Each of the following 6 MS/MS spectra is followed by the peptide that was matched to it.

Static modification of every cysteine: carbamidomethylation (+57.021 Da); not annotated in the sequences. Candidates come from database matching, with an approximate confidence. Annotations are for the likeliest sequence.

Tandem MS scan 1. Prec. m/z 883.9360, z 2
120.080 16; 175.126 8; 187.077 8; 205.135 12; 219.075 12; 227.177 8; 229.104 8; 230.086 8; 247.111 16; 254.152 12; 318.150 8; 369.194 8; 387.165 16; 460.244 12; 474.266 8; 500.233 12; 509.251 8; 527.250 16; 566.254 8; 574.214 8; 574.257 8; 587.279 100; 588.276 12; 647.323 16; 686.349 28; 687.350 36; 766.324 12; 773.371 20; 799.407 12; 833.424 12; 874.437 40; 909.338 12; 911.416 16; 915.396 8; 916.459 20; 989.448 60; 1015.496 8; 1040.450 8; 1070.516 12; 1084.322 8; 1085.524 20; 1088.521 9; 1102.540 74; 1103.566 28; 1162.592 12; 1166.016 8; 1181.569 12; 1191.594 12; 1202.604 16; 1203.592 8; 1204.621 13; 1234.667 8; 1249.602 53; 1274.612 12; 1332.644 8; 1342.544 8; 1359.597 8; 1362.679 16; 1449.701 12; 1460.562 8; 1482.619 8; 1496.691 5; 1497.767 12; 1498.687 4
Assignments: y5 587.28, y6 686.35, y7 773.37, y8 874.44, y9 989.45, y10 1102.54, y11 1249.60, y12 1362.68, y13 1449.70, b2 247.11, b3 318.15, y10-17 1085.52, b2-18 229.10, b3-64 254.15, b4-18 387.17, b6-18 647.32, b11-18 1162.59, immonium F 120.08
Leading candidate: VM(ox)ASLFLDTSVPGEER
Confidence in the match: 99%
Chemical formula: C76H123N19O27S
Intensity explained: 51%
Measured neutral mass: 1765.857 Da
Stretches of unproven order: V1-M2, P12-R16

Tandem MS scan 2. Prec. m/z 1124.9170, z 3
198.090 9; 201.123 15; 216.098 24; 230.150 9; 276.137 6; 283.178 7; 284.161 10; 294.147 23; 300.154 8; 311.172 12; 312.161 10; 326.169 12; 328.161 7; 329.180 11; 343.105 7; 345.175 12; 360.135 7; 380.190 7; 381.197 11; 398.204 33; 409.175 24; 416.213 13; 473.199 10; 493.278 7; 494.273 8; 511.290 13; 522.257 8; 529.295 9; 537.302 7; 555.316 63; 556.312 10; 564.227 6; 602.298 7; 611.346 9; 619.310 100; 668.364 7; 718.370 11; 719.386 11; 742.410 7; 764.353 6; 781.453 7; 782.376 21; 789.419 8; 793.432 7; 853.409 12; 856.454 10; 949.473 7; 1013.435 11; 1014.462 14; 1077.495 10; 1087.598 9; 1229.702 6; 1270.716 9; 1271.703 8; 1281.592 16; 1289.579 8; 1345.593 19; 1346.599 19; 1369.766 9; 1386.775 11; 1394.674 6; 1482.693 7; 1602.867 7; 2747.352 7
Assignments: y2 294.15, y3 409.18, y4 522.26, y5 619.31, y6 782.38, y7 853.41, y8 1013.44, y11 1345.59, b2 216.10, b3 329.18, b4 416.21, b5 529.30, b7 742.41, b8 856.45, b11 1229.70, y2-64 230.15, y2-18 276.14, y3-64 345.18, y5-64 555.32, y6-18 764.35, y9-64 1077.50, y11-64 1281.59, y12-64 1394.67, b2-18 198.09, b3-18 311.17, b3-17 312.16, b4-18 398.20, b5-18 511.29, b6-17 611.35, internal LS 201.12, internal PLD 326.17, internal VNN 328.16, internal QCA 360.14, y11 M+1 1346.60
Leading candidate: NTLSLVNNFIIRDTILSIGFQCAYPLDM(ox)K
Confidence in the match: 99%
Chemical formula: C151H242N38O45S2
Intensity explained: 70%
Measured neutral mass: 3371.729 Da
Stretches of unproven order: N1-T2, V6-N7, F9-I11, R12-I18, G19-Q21, M28-K29

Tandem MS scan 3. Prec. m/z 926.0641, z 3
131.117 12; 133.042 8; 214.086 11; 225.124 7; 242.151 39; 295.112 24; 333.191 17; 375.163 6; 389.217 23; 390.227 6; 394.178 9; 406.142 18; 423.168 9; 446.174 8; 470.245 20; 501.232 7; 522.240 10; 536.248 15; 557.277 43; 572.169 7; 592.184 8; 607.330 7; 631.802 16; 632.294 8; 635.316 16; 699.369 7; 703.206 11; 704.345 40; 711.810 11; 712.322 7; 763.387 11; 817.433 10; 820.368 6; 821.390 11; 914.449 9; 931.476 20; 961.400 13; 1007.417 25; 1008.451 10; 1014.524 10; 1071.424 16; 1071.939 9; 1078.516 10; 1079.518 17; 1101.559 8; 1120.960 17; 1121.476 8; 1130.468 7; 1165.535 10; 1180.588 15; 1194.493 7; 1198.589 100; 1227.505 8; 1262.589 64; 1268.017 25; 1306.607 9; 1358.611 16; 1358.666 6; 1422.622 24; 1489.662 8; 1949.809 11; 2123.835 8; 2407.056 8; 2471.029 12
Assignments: y3 333.19, y4 470.25, y5 557.28, y6 704.35, y7 817.43, y8 931.48, y9 1078.52, y10 1165.54, y11 1262.59, y11(2+) 631.80, y12 1422.62, y12(2+) 711.81, y17(2+) 1007.42, y18(2+) 1071.42, y19(2+) 1120.96, y20(2+) 1194.49, y21(2+) 1268.02, b2 242.15, b3 389.22, b4 536.25, b5 635.32, b6 763.39, y8-17 914.45, y11-64 1198.59, y13-64 1489.66, y17-64 1949.81, y18-18 2123.84, y21-64 2471.03, b2-17 225.12, a5 607.33, internal FM(ox) 295.11, internal FM(ox)V 394.18, internal QFM(ox) 423.17, internal QFM(ox)V 522.24, immonium C(cam) 133.04
Leading candidate: LQFM(ox)VQGCENMCPSM(ox)NLFSHGTR
Confidence in the match: 99%
Chemical formula: C114H178N34O37S5
Intensity explained: 72%
Measured neutral mass: 2775.170 Da
Stretches of unproven order: L1-Q2, G7-M11, G21-R23

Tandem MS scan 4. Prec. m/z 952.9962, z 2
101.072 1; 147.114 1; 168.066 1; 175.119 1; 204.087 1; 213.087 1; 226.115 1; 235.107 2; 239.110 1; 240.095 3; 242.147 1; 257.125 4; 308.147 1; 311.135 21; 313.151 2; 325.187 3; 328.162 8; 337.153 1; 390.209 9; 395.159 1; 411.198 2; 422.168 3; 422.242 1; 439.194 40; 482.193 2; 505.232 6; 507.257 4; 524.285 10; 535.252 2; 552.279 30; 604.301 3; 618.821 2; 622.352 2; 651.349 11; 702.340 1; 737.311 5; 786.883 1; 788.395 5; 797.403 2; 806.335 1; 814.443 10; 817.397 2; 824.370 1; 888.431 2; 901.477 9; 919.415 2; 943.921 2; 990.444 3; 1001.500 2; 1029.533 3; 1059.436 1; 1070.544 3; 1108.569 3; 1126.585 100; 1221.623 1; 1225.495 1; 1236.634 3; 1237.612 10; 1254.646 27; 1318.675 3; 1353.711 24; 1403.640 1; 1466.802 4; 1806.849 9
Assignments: y1 175.12, y3 390.21, y4 505.23, y5 604.30, y7 814.44, y8 901.48, y9 1029.53, y10 1126.59, y11 1254.65, y12 1353.71, y13 1466.80, b3 311.14, b4 439.19, b5 552.28, b6 651.35, y10-18 1108.57, y11-18 1236.63, y11-17 1237.61, y11-18(2+) 618.82, b4-17 422.17, b5-17 535.25, a4 411.20, a5 524.29, internal QQ 257.13, internal PQS 313.15, internal VQP 325.19, internal AQQ 328.16, immonium Q 101.07
Leading candidate: (pyro)-QAQQIVQPQSPLVDSQR
Confidence in the match: 99%
Chemical formula: C81H133N25O28
Intensity explained: 82%
Measured neutral mass: 1903.978 Da
Stretches of unproven order: Q1-Q3, P11-L12, S15-Q16

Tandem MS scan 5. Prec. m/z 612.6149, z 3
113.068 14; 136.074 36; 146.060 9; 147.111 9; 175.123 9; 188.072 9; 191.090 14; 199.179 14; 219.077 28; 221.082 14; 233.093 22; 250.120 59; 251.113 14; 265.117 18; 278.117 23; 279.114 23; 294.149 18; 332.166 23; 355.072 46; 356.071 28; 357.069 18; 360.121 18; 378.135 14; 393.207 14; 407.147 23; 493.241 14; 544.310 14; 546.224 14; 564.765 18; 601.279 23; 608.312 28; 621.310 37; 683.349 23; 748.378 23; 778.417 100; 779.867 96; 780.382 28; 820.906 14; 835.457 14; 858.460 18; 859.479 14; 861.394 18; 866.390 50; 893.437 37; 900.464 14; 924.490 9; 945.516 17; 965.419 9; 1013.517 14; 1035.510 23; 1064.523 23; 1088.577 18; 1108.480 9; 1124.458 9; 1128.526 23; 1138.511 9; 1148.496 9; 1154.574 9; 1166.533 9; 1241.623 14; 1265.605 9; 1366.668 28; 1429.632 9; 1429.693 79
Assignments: y1 147.11, y2 294.15, y5 608.31, y8 1013.52, y9 1128.53, y9(2+) 564.77, y10 1241.62, y10(2+) 621.31, y12 1429.69, y13(2+) 779.87, y14(2+) 861.39, b2 278.12, y5-64 544.31, a2 250.12, internal NYKS 493.24, immonium Y 136.07
Leading candidate: NYEGMIDNYKSQVM(ox)K
Confidence in the match: 99%
Chemical formula: C78H122N20O27S2
Intensity explained: 35%
Measured neutral mass: 1834.823 Da
Stretches of unproven order: G4-M5, N8-K10, S11-V13

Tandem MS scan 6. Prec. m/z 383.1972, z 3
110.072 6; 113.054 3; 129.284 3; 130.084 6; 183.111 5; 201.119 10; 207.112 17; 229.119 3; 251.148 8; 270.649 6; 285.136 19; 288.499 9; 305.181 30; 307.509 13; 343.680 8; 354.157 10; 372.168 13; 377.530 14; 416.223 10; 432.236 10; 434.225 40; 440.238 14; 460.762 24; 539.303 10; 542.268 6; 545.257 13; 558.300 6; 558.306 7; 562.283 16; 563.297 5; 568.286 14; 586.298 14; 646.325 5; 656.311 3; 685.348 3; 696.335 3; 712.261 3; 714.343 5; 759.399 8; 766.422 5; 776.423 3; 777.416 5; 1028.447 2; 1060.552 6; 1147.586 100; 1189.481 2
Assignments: y3 305.18, y4 434.23, y5 562.28, y7 776.42, y9 1060.55, b3 372.17, b5 586.30, y1-17 130.08, y5-17 545.26, y7-17 759.40, b3-18 354.16, b5-18 568.29, a2 207.11, a5 558.31, immonium H 110.07
Leading candidate: SFHLTQESAK
Confidence in the match: 99%
Chemical formula: C50H78N14O17
Intensity explained: 39%
Measured neutral mass: 1146.570 Da
Stretches of unproven order: F2-H3, L4-T5, S8-K10

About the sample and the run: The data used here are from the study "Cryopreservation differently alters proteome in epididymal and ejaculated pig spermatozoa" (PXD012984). organism=Sus scrofa domesticus. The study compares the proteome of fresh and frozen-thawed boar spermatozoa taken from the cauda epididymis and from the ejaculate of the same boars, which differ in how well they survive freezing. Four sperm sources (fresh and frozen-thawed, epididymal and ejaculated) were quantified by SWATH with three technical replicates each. Sample conditions: material: spermatozoa. Digestion of the proteins employed trypsin. Analysis was carried out on TripleTOF 5600.